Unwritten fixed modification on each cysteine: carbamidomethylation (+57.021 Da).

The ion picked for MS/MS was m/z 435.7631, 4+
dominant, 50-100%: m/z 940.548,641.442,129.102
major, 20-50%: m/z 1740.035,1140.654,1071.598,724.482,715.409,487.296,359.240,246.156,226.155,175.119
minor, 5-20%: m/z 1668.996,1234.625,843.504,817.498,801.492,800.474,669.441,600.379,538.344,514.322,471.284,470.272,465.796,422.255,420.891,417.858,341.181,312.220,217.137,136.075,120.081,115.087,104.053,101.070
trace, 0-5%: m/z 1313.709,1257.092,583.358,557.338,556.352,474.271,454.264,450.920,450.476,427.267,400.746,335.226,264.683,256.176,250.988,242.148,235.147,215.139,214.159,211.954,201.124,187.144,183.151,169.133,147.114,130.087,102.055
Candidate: AKRVTIMPKDIQLAR
Estimated confidence: firm, 99%
Modified residues: none; Elemental formula: C76H138N24O20S; Calculated monoisotopic mass: 1739.0240 Da; Error: -0.4 ppm; Matched intensity: 67%; Cleavages seen: 11 of 14; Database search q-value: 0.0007; Neutral mass: 1739.023 Da
Labelled peaks:
y1 175.119
y2 246.156
y3 359.240
y4 487.296
y5 600.379
y6 715.409
y7 843.504
y7^2 422.255
y8 940.548
y9 1071.598
y14 1668.996
b5 556.352
b6 669.441
b6^2 335.226
b7 800.474
b7^2 400.746
b10 1140.654
y4-17 470.272
y5-17 583.358
b5-18 538.344
a6 641.442
prec 1740.035
int(TI-28) 187.144
int(VT) 201.124
int(TI) 215.139
int(PK) 226.155
int(IQ) 242.148
int(RV) 256.176
int(PKD) 341.181
int(PKDI) 454.264
imm. Q 101.070
imm. M 104.053

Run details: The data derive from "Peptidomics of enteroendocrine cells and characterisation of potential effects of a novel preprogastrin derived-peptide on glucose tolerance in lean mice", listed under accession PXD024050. The sample is from Mus musculus. No protease was added before measurement. Instrument = Q Exactive.